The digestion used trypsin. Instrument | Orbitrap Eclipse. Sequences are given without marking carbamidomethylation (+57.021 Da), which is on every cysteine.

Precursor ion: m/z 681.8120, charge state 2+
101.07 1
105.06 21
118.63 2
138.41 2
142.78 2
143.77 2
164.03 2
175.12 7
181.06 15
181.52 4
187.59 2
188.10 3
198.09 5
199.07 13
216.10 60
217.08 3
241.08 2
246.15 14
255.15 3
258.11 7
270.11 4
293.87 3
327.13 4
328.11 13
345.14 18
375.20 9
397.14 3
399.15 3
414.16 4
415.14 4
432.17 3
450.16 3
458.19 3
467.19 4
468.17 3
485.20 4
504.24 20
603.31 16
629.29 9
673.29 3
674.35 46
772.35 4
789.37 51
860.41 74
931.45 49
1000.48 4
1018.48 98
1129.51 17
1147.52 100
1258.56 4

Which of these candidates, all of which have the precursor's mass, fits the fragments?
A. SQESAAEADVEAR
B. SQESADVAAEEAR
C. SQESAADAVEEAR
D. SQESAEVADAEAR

Selected: C, SQESAADAVEEAR. A count of matched b and y ions gives 11 for A, 11 for B, 14 for C and 10 for D.

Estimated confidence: firm, 99%
Fragment assignments: [(101.07, "Q immonium"), (175.12, "y1"), (188.10, "a2"), (198.09, "b2-H2O"), (199.07, "b2-NH3"), (216.10, "b2"), (217.08, "internal ES"), (246.15, "y2"), (258.11, "internal QE"), (327.13, "b3-H2O"), (328.11, "b3-NH3"), (345.14, "b3"), (375.20, "y3"), (414.16, "b4-H2O"), (415.14, "b4-NH3"), (432.17, "b4"), (485.20, "b5-H2O"), (504.24, "y4"), (603.31, "y5"), (629.29, "y12-H2O++"), (674.35, "y6"), (772.35, "y7-NH3"), (789.37, "y7"), (860.41, "y8"), (931.45, "y9"), (1000.48, "y10-H2O"), (1018.48, "y10"), (1129.51, "y11-H2O"), (1147.52, "y11"), (1258.56, "y12-NH3")]